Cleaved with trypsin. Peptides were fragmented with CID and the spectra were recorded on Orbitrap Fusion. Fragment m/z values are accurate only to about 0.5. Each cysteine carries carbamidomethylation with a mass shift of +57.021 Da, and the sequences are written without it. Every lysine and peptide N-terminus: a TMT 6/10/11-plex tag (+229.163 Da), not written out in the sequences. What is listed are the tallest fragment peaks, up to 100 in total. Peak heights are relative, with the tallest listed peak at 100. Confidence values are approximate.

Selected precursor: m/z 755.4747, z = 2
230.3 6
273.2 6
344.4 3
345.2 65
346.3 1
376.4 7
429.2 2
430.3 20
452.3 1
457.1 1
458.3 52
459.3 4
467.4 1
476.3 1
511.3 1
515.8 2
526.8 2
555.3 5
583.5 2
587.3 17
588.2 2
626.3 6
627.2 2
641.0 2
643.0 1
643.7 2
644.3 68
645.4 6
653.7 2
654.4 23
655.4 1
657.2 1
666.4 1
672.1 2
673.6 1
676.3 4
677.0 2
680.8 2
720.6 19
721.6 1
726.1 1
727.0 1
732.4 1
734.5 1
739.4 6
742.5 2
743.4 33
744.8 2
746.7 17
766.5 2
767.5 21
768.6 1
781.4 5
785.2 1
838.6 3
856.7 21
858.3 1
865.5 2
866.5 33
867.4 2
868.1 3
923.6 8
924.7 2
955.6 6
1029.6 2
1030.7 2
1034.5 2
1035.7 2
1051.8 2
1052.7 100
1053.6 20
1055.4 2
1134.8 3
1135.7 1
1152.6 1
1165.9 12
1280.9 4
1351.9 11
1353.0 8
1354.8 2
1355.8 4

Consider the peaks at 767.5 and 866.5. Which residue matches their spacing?
Here the gap is 99.0, a match for valine (V) with its residue mass of 99.1.

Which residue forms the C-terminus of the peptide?
Lysine [K].

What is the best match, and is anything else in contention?
DIPVIVGPNK
Reliability: 99%
Close rivals: none

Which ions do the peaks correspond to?
345.2  b1
376.4  y1
430.3  a2
458.3  b2
459.3  b2 M+1
526.8  y8++
555.3  b3
587.3  y3
588.2  y3 M+1
644.3  y4
645.4  y4 M+1
654.4  b4
655.4  b4 M+1
743.4  y5
746.7  parent-H2O++
767.5  b5
768.6  b5 M+1
856.7  y6
866.5  b6
867.4  b6 M+1
923.6  b7
924.7  b7 M+1
955.6  y7
1052.7  y8
1053.6  y8 M+1
1134.8  b9
1135.7  b9 M+1

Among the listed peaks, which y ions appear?
y1, y3, y4, y5, y6, y7 and y8.

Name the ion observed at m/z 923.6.
The signal at m/z 923.6 is annotated b7: the first 7 residues (DIPVIVG), charge 1+.